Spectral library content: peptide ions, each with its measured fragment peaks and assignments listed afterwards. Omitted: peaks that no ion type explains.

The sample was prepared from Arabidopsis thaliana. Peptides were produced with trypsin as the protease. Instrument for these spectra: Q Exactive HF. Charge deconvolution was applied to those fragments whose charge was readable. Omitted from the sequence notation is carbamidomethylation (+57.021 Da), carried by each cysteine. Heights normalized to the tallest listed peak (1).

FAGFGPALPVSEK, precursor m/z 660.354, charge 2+
120.0810,0.957 [Imm-F] 129.1025,0.161 [y1-H2O] 130.0869,0.052 [y1-NH3]
147.1124,0.095 [y1] 169.0982,0.046 [int(PA)] 177.1026,0.193 [int(GF-CO)]
191.1180,0.526 [a2] 197.1289,0.046 [int(PV)] 205.0977,0.122 [int(GF)]
219.1128,0.511 [b2] 226.1189,0.068 [int(GPA)] 262.1188,0.056 [int(GFG)]
276.1339,0.690 [b3] 282.1820,0.056 [int(PAL)] 284.1617,0.135 [int(PVS)]
333.1545,0.095 [int(AGFG)] 363.1862,0.178 [y3] 559.3091,1.000 [y5]
672.3934,0.136 [y6] 743.4183,0.076 [y7] 840.4814,0.969 [y8]
897.5042,0.990 [y9] 1044.5751,0.083 [y10] 1083.5856,0.045 [y11-H2O]
1101.5880,0.335 [y11] 1172.6201,0.066 [y12]
Match confidence: 99%

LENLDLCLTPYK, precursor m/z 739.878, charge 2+
102.0555,0.056 [Imm-E] 129.1024,0.067 [y1-H2O] 130.0866,0.048 [y1-NH3]
136.0757,0.161 [Imm-Y] 147.1130,0.147 [y1] 200.1395,0.254 [int(NL-CO)]
215.1390,0.751 [a2] 226.0833,0.073 [int(EN-H2O)] 228.1348,0.190 [int(NL)]
233.1281,0.082 [int(PY-CO)] 243.1339,0.669 [b2] 244.0921,0.087 [int(EN)]
261.1237,0.082 [int(PY)] 310.1765,0.144 [y2] 339.1654,0.061 [b3-H2O]
343.1628,0.092 [int(NLD)] 357.1765,0.604 [b3] 389.1482,0.044 [int(DLC)]
407.2288,1.000 [y3] 442.2694,0.080 [a4] 470.2577,0.052 [b4]
508.2772,0.378 [y4] 567.2764,0.057 [b5-H2O] 568.2646,0.052 [b5-NH3]
585.2841,0.109 [b5] 621.3625,0.100 [y5] 781.3907,0.390 [y6]
894.4752,0.305 [y7] 1009.5021,0.912 [y8] 1122.5875,0.261 [y9]
1219.5957,0.059 [y10-NH3] 1236.6296,0.660 [y10] 1347.6539,0.043 [y11-H2O]
1365.6719,0.108 [y11]
Match confidence: 99%

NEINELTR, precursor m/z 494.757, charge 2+
74.0607,0.037 [Imm-T] 84.0448,0.045 [Imm-E-H2O] 86.0969,0.932 [Imm-L/I]
87.0560,0.161 [a1] 102.0553,0.130 [Imm-E] 175.1183,0.179 [y1]
187.1440,1.000 [int(LT-CO)] 197.1288,0.062 [int(LT-H2O)] 215.1388,0.255 [int(LT)]
216.0980,0.748 [a2] 226.0815,0.211 [b2-H2O] 227.0652,0.043 [b2-NH3]
228.1339,0.038 [int(IN)] 244.0928,0.756 [b2] 276.1669,0.102 [y2]
357.1747,0.160 [b3] 389.2485,0.137 [y3] 518.2932,0.120 [y4]
615.3052,0.033 [y5-NH3] 632.3360,0.812 [y5] 745.4179,0.676 [y6]
874.4667,0.038 [y7]
Match confidence: 99%

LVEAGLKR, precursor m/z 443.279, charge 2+
72.0813,0.133 [Imm-V] 84.0445,0.010 [Imm-E-H2O] 84.0812,0.012 [Imm-K-NH3]
86.0969,0.437 [Imm-L/I] 101.0708,0.029 [int(AG-CO)] 102.0553,0.011 [Imm-E]
129.0659,0.038 [int(AG)] 175.1189,0.206 [y1] 185.1646,1.000 [a2]
201.1234,0.014 [int(VE-CO)] 213.1596,0.394 [b2] 229.1181,0.034 [int(VE)]
272.6828,0.035 [y5^2+] 303.2135,0.015 [y2] 342.2016,0.071 [b3]
386.7362,0.210 [y7^2+] 473.3171,0.118 [y4] 544.3557,0.221 [y5]
655.3886,0.279 [y6-H2O] 673.3981,0.895 [y6] 772.4711,0.066 [y7]
885.5475,0.463 [precursor]
Match confidence: 99%

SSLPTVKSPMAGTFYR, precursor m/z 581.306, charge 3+
120.0810,1.000 [Imm-F] 136.0759,0.237 [Imm-Y] 175.0724,0.110 [b2]
175.1190,0.232 [y1] 270.1465,0.239 [b3-H2O] 643.3214,0.273 [y5]
714.3574,0.294 [y6] 727.8765,0.522 [y13^2+] 942.4493,0.420 [y8]
1029.4817,0.436 [y9] 1157.5703,0.188 [y10] 1436.7312,0.132 [y13-H2O]
Match confidence: 99%

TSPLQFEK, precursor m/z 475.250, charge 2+
70.0658,0.148 [Imm-P] 74.0607,0.064 [a1] 84.0451,0.017 [Imm-E-H2O]
84.0814,0.031 [Imm-K-NH3] 86.0970,0.408 [Imm-L/I] 101.0712,0.012 [Imm-Q]
102.0554,0.013 [Imm-E] 120.0810,0.063 [Imm-F] 129.1022,0.084 [y1-H2O]
130.0862,0.040 [y1-NH3] 147.1131,0.097 [y1] 157.0979,0.012 [int(SP-CO)]
161.0920,0.327 [a2] 183.1490,0.096 [int(PL-CO)] 185.0926,0.026 [int(SP)]
189.0868,0.226 [b2] 211.1448,0.056 [int(PL)] 339.2017,0.059 [int(PLQ)]
423.2219,0.047 [y3] 486.2723,0.017 [int(PLQF)] 533.2725,0.012 [y4-H2O]
534.2498,0.013 [y4-NH3] 551.2822,0.097 [y4] 664.3679,0.105 [y5]
761.4190,1.000 [y6] 848.4544,0.042 [y7]
Match confidence: 90%